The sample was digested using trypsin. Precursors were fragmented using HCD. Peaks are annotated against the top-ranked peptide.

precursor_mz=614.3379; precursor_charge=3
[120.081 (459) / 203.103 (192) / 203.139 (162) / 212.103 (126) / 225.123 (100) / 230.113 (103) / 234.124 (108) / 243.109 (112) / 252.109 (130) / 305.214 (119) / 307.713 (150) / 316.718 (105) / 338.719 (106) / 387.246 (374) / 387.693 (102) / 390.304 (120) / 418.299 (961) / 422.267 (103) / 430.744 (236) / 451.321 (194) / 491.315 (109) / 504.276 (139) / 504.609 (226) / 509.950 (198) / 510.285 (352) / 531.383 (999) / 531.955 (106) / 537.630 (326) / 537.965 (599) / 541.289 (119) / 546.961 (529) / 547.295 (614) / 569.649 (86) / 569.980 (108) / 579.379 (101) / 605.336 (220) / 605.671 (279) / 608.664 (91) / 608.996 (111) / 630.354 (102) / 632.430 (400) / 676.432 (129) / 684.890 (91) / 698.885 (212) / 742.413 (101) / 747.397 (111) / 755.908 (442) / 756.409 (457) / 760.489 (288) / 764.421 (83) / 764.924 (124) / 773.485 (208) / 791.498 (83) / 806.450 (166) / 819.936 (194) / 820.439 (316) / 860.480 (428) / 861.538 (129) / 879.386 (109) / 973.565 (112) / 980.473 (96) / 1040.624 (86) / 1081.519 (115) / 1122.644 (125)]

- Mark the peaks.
  y2 +LA 203.139
y8 980.473
y9 +T 1081.519
b1 +[TMTpro]-L 418.299
b2 +I 531.383
b3 +T 632.430
b4 +Q 760.489
b5 +T 861.538
b7 +FN 1122.644
b8(2+) +H 630.354
b9(2+) +H 698.885
b10(2+) +N 755.908
b11(2+) +Q 819.936
b10-NH3(2+) 747.397
a1 390.304
precursor-NH3(3+) 608.664
imm F 120.081
whole tag 305.214
precursor-NH3(3+) iso1 608.996
b10(2+) iso1 756.409
b11(2+) iso1 820.439

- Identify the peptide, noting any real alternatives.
  [TMTpro]-LITQTFNHHNQLA
Probability correct: 99%

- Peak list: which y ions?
  y2, y8 and y9.

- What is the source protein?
  Nuclear migration protein nudC (Nudc, O35685), residues 54 to 66.

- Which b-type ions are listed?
  b1, b2, b3, b4, b5, b7, b8, b9, b10 and b11.

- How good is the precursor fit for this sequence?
  The expected m/z is 614.3378, making the error +0.1 ppm.